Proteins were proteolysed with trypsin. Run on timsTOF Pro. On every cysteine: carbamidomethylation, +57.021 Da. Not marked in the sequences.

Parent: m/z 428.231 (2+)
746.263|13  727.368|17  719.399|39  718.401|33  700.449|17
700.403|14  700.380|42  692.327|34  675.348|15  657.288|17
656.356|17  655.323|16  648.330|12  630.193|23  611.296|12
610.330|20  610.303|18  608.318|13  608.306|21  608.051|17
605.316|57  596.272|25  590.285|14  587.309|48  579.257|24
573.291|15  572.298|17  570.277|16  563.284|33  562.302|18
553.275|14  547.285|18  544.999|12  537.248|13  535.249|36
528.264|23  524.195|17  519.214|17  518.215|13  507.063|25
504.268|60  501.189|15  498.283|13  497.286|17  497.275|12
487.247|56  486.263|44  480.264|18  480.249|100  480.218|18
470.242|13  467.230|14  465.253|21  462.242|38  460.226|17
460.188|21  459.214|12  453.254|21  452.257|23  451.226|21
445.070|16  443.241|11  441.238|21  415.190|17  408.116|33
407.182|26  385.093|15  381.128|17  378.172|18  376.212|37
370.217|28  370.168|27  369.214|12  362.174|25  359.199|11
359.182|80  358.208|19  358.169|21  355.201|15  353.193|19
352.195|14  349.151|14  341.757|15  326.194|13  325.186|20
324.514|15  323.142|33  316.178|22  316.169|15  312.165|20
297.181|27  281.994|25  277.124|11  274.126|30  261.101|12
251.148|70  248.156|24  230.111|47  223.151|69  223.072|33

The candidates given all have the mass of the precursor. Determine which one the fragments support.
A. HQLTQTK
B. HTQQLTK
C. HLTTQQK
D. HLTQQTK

D fits best. Count the b and y ions that match: 5 for A, 3 for B, 6 for C and 9 for D.

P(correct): 0.98
Labelled peaks:
223.151 → a(2)
248.156 → y(2)
251.148 → b(2)
352.195 → b(3)
358.169 → internal TQQ
358.208 → y(3)-H2O
359.199 → y(3)-NH3
376.212 → y(3)
452.257 → a(4)
459.214 → internal TQQT
462.242 → b(4)-H2O
480.264 → b(4)
486.263 → y(4)-H2O
487.247 → y(4)-NH3
504.268 → y(4)
587.309 → y(5)-H2O
605.316 → y(5)
608.318 → b(5)
692.327 → b(6)-NH3
700.403 → y(6)-H2O
718.401 → y(6)